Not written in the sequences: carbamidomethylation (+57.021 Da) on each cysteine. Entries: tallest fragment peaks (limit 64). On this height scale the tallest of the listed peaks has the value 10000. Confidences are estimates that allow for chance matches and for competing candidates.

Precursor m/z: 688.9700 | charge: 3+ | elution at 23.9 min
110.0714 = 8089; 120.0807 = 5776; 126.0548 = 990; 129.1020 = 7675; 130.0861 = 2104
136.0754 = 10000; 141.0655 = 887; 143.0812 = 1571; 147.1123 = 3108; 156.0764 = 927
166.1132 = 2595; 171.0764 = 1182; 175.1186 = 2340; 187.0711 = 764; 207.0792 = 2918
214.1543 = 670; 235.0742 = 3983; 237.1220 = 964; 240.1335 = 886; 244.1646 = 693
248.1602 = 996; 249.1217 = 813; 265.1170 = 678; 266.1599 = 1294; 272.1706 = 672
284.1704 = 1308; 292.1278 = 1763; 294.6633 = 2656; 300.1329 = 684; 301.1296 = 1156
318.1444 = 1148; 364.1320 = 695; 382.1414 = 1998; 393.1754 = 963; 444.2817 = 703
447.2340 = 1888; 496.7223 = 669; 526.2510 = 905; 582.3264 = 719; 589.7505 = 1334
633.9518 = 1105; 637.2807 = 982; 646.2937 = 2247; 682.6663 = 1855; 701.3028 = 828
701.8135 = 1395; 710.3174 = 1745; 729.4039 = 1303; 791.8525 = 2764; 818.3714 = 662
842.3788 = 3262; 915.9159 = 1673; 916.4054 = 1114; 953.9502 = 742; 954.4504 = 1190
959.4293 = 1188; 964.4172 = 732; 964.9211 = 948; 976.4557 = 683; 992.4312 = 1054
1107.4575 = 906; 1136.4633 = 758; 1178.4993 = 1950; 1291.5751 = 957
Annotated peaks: 136.0754 is imm(Y) | 110.0714 is imm(H) | 129.1020 is y1-H2O | 120.0807 is imm(F) | 235.0742 is b2 | 842.3788 is y13^2+ | 147.1123 is y1 | 207.0792 is a2 | 791.8525 is y12^2+ | 646.2937 is y10^2+ | 130.0861 is y1-NH3 | 382.1414 is b3 | 1178.4993 is y9 | 447.2340 is y3 | 292.1278 is internal-YQ | 710.3174 is y11^2+ | 915.9159 is y14^2+ | 701.8135 is y11-NH3^2+ | 589.7505 is y9^2+ | 284.1704 is y2 | 266.1599 is y2-H2O | 959.4293 is y15^2+ | 171.0764 is b2-CH4SO | 301.1296 is internal-YH | 318.1444 is b3-CH4SO | 992.4312 is y7 | 637.2807 is y10-H2O^2+ | 237.1220 is internal-TY-CO | 393.1754 is internal-TYQ | 1291.5751 is y10 | 1107.4575 is y8 | 249.1217 is internal-FT | 187.0711 is internal-AD | 364.1320 is b3-H2O | 265.1170 is internal-TY | 496.7223 is y7^2+
Best candidate: M[+15.9949]SFTYQIADCNRDYHK (99%)
Modifications: oxidation on M1
Formula: C88H129N25O29S2
Calculated mass: 2063.8829 Da
Error: +2.5 ppm
Bonds covered: 12 of 15
Protein match: Cubilin (CUBN, O60494)
Location: 3386-3401

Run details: The sample was taken from Homo sapiens. Recorded for this sample: material: urine; clinical group: healthy; extract: protein fraction (ultrafiltration retentate, digested); fraction: fraction 7-9; method: LC-MS/MS, Q Exactive. Fragmentation was done with HCD.